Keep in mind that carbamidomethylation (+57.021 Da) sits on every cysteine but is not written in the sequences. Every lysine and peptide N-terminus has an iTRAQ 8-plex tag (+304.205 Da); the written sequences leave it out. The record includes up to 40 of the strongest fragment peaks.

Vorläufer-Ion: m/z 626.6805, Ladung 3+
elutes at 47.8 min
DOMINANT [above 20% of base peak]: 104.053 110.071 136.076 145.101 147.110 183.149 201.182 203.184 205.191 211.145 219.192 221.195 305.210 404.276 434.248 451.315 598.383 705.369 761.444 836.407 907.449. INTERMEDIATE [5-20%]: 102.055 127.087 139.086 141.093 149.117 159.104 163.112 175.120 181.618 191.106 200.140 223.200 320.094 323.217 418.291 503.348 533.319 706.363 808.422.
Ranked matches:
#1 EVGDMAPIYFK, very strong
Theoretical neutral mass: 1877.0218 Da | Error: -1.1 ppm | Matched intensity: 56% | Observed mass: 1877.020 Da | Order not fixed by the main ion series: G3-D4, P7-I8
Assignments: y1 (451.315), y2 (598.383), y3 (761.444), b1 (434.248), b2 (533.319), b4 (705.369), b5 (836.407), b6 (907.449), PI-CO internal (183.149), PI internal (211.145), Imm-E (102.055), Imm-M (104.053), Imm-Y (136.076), intact tag (305.210)

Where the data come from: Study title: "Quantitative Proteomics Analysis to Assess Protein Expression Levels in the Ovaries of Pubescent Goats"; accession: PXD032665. The sample was obtained from Capra hircus. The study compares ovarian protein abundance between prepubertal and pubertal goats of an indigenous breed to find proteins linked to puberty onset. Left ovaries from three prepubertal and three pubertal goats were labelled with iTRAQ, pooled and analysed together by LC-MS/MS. Sample conditions: strain: Anhui white goat; material: ovary; itraq mix: prepubertal and pubertal ovaries. Peptides were generated by digestion with trypsin. What were the spectra measured on? Q Exactive HF.